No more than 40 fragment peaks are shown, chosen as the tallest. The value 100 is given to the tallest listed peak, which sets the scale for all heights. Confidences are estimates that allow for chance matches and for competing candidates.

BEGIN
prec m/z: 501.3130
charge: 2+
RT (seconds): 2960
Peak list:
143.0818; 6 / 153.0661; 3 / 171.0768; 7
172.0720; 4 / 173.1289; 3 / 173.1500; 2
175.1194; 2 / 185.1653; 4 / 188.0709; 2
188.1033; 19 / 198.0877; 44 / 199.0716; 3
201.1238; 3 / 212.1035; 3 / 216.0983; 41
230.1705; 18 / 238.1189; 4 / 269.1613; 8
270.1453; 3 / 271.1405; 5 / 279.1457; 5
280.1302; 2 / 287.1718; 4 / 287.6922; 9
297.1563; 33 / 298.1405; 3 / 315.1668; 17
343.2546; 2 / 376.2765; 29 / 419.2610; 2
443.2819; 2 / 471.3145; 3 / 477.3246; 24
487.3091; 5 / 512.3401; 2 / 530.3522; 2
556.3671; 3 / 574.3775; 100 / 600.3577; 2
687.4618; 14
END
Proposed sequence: NTVIPTK[+229.1629]
Certainty: 0.99
Mods: a TMT 6/10/11-plex tag on K7; Monoisotopic mass: 1000.6120 Da; Bond coverage: 5 of 6; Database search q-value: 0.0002
Explained peaks:
int(TV-CO) 173.1289
a2+ 188.1033
b2-H2O+ 198.0877
b2-NH3+ 199.0716
int(TV) 201.1238
b2+ 216.0983
intact tag 230.1705
a3+ 287.1718
b3-H2O+ 297.1563
b3-NH3+ 298.1405
b3+ 315.1668
y1+ 376.2765
y2+ 477.3246
y3-H2O+ 556.3671
y3+ 574.3775
y4+ 687.4618

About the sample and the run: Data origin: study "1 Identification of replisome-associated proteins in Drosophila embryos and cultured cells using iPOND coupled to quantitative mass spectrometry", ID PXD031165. The biological source of the sample is Drosophila melanogaster. Sample details: extract: iPOND streptavidin pull-down of EdU-labelled nascent chromatin; multiplexed conditions: EdU pulse and thymidine chase replicates. The digest was prepared with trypsin. The method of fragmentation was HCD.